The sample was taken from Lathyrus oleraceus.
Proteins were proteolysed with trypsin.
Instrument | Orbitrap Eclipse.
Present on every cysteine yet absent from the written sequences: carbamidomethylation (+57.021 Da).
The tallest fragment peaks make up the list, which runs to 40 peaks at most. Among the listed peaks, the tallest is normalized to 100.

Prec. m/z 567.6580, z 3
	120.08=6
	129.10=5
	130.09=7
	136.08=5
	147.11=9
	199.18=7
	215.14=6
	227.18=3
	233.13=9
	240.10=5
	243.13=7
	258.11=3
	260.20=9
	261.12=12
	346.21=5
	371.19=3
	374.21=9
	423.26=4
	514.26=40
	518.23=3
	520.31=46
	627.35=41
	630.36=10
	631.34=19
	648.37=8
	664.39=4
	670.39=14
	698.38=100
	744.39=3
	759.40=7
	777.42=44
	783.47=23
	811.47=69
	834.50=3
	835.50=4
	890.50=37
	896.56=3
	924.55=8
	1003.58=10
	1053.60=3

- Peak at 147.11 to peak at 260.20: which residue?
  A residue mass of 113.08, that of leucine or isoleucine (L/I), matches the observed gap of 113.09.

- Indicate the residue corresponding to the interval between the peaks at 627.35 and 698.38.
  A difference of 71.03 is observed; it matches alanine (A), residue mass 71.04.

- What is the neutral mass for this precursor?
  By the relation M = (m/z − 1.00728) × 3, M is 1699.952 Da.

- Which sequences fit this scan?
    RLEDLALLEQPYIK, 0.99

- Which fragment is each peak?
  147.11 is y1 +K, 260.20 is y2 +I, 423.26 is y3 +Y, 520.31 is y4 +P, 648.37 is y5 +Q, 777.42 is y6 +E, 890.50 is y7 +L, 1003.58 is y8 +L, 514.26 is b4, 627.35 is b5 +L, 698.38 is b6 +A, 811.47 is b7 +L, 924.55 is b8 +L, 1053.60 is b9 +E, 129.10 is y1-H2O, 130.09 is y1-NH3, 631.34 is y5-NH3, 759.40 is y6-H2O, 670.39 is a6, 783.47 is a7, 896.56 is a8, 199.18 is internal LL-CO, 215.14 is internal LE-CO, 227.18 is internal LL, 233.13 is internal PY-CO, 240.10 is internal EQ-H2O, 243.13 is internal LE, 258.11 is internal EQ, 261.12 is internal PY, 371.19 is internal LEQ, 374.21 is internal PYI, 518.23 is internal EQPY, 136.08 is imm. Y

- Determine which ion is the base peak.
  The peak at m/z 698.38 comes from b6, that is, the first 6 residues (RLEDLA), charge 1+.

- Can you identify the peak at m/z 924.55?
  The ion observed at m/z 924.55 is b8. It represents the first 8 residues (RLEDLALL), charge 1+.

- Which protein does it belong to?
  Elongation factor Ts, mitochondrial (EFTS, A0A9D4YQ80, Pisum sativum), residues 747 to 760.

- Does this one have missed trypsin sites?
  1, namely after R1.